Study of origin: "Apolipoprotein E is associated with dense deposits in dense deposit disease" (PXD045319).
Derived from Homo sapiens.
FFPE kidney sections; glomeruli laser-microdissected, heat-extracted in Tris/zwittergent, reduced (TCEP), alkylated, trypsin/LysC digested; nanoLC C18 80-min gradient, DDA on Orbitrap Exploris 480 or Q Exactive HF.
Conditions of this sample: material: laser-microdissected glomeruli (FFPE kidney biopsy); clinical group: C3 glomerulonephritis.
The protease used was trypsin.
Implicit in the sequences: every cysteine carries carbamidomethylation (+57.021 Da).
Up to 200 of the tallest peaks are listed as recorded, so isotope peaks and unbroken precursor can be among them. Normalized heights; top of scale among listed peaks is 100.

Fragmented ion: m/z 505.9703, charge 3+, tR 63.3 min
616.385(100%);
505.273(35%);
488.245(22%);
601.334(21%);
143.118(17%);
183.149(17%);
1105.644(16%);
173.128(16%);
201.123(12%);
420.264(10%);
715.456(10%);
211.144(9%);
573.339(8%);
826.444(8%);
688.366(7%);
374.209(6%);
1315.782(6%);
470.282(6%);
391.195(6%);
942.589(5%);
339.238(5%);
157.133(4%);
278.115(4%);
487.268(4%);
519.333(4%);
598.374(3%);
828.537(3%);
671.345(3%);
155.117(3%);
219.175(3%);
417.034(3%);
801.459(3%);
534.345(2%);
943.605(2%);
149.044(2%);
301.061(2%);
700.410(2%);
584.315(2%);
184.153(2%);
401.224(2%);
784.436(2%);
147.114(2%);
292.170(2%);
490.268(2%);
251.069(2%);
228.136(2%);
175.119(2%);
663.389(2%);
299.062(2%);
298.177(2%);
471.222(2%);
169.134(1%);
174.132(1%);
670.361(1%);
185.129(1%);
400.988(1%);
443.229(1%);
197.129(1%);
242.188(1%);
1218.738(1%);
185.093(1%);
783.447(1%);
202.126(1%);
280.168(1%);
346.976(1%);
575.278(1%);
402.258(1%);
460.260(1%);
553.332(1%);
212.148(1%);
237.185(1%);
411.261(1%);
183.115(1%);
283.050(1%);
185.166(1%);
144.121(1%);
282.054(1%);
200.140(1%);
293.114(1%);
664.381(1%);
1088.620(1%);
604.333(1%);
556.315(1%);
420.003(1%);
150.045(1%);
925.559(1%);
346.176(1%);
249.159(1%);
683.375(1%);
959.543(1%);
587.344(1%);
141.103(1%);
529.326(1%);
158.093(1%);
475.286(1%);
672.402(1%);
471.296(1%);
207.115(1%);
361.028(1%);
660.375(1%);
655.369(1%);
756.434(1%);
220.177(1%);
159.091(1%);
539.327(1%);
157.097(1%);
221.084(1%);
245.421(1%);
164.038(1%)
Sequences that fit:
  LSPIYNLVPVKMK(+14.02): uncertain
  LSPIYNLVPVK(+14.02)MK: outside chance
The fragments leave the site open.
Marked peaks (first sequence):
* 143.12 = y_1-H2O
* 144.12 = y_1-H2O 13C
* 157.10 = int(SP-CO)
* 169.13 = int(VP-CO)
* 173.13 = a_2
* 174.13 = a_2 13C
* 183.12 = b_2-H2O
* 183.15 = int(PI-CO)
* 184.15 = int(PI-CO) 13C
* 185.09 = int(SP)
* 197.13 = int(VP)
* 200.14 = int(NL-CO)
* 201.12 = b_2
* 202.13 = b_2 13C
* 211.14 = int(PI)
* 212.15 = int(PI) 13C
* 228.14 = int(NL)
* 278.12 = int(YN)
* 280.17 = b_3-H2O
* 292.17 = y_2
* 298.18 = b_3
* 374.21 = int(PIY)
* 391.20 = int(IYN)
* 411.26 = b_4
* 420.26 = y_3
* 490.27 = int(YNLV)
* 519.33 = y_4
* 553.33 = y_9^2+
* 556.32 = b_5-H2O
* 601.33 = int(PIYNL)
* 616.39 = y_5
* 660.38 = a_6
* 670.36 = b_6-H2O
* 671.35 = b_6-NH3
* 688.37 = b_6
* 715.46 = y_6
* 783.45 = b_7-H2O
* 784.44 = b_7-NH3
* 801.46 = b_7
* 828.54 = y_7
* 925.56 = y_8-NH3
* 942.59 = y_8
* 1088.62 = y_9-NH3
* 1105.64 = y_9
* 1218.74 = y_10
* 1315.78 = y_11